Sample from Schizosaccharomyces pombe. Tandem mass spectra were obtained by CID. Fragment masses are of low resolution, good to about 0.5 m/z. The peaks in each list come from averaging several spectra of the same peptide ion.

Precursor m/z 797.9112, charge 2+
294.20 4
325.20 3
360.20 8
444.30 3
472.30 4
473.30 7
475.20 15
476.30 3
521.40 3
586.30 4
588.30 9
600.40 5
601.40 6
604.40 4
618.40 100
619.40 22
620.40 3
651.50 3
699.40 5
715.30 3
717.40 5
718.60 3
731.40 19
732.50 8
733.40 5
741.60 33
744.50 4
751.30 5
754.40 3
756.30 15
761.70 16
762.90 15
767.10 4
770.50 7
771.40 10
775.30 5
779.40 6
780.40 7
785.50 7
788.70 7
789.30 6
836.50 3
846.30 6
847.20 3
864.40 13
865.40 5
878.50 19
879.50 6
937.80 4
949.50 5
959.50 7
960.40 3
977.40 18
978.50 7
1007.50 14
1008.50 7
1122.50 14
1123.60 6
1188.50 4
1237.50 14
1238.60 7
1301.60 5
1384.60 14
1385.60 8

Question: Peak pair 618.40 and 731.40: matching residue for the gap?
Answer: Gap 113.00: leucine or isoleucine (L/I), residue mass 113.08.

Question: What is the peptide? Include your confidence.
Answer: LPFDDEFIPNLFK
Chance of being right: 0.99
Also possible: none

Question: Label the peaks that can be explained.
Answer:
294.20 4 y2
325.20 3 unassigned
360.20 8 unassigned
444.30 3 unassigned
472.30 4 unassigned
473.30 7 b4
475.20 15 unassigned
476.30 3 unassigned
521.40 3 y4
586.30 4 unassigned
588.30 9 b5
600.40 5 y5-H2O
601.40 6 unassigned
604.40 4 unassigned
618.40 100 y5
619.40 22 unassigned
620.40 3 unassigned
651.50 3 unassigned
699.40 5 b6-H2O
715.30 3 unassigned
717.40 5 b6
718.60 3 b6 isotope
731.40 19 y6
732.50 8 y6 isotope
733.40 5 unassigned
741.60 33 y12^2
744.50 4 unassigned
751.30 5 unassigned
754.40 3 unassigned
756.30 15 unassigned
761.70 16 unassigned
762.90 15 unassigned
767.10 4 unassigned
770.50 7 unassigned
771.40 10 unassigned
775.30 5 unassigned
779.40 6 unassigned
780.40 7 unassigned
785.50 7 unassigned
788.70 7 unassigned
789.30 6 unassigned
836.50 3 unassigned
846.30 6 b7-H2O
847.20 3 b7-H2O isotope
864.40 13 b7
865.40 5 b7 isotope
878.50 19 y7
879.50 6 y7 isotope
937.80 4 unassigned
949.50 5 a8
959.50 7 b8-H2O
960.40 3 b8-H2O isotope
977.40 18 b8
978.50 7 b8 isotope
1007.50 14 y8
1008.50 7 y8 isotope
1122.50 14 y9
1123.60 6 y9 isotope
1188.50 4 b10
1237.50 14 y10
1238.60 7 y10 isotope
1301.60 5 b11
1384.60 14 y11
1385.60 8 y11 isotope

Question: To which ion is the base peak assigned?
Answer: m/z 618.40, ion y5, the last 5 residues (PNLFK), charge 1+.

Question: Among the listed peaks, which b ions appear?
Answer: b4, b5, b6, b7, b8, b10 and b11.

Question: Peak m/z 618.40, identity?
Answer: m/z 618.40 is due to y5, that is, the last 5 residues (PNLFK), charge 1+.